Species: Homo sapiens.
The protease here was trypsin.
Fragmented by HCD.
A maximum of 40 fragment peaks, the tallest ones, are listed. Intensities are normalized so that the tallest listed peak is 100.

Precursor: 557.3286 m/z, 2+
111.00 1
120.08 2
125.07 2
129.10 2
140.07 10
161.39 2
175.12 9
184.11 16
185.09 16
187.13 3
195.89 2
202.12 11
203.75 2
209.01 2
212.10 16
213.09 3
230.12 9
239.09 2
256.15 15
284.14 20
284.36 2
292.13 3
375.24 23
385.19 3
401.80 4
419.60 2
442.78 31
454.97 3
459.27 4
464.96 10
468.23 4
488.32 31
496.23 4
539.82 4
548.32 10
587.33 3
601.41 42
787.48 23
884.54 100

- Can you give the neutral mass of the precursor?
  That works out to 1112.643 Da: (m/z − 1.00728) × 2.

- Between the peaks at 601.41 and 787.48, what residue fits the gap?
  Peak-to-peak difference 186.07; matches tryptophan (W), residue mass 186.08.

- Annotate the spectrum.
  {"175.12": "y1", "375.24": "y3", "488.32": "y4", "601.41": "y5", "787.48": "y6", "884.54": "y7", "442.78": "y7++", "230.12": "b2", "212.10": "b2-H2O", "213.09": "b2-NH3", "496.23": "b4-NH3", "202.12": "a2", "548.32": "precursor-H2O++", "256.15": "int PW-CO", "284.14": "int PW", "385.19": "int TPW"}

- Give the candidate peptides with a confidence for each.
  QTPWLLSLR
Est. probability: 99%

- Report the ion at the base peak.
  The annotation at m/z 884.54 is y7, which stands for the last 7 residues (PWLLSLR), charge 1+.

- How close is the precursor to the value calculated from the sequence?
  Error in ppm: +7.6 (calculated m/z 557.3244).

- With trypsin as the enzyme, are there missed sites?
  Zero missed sites.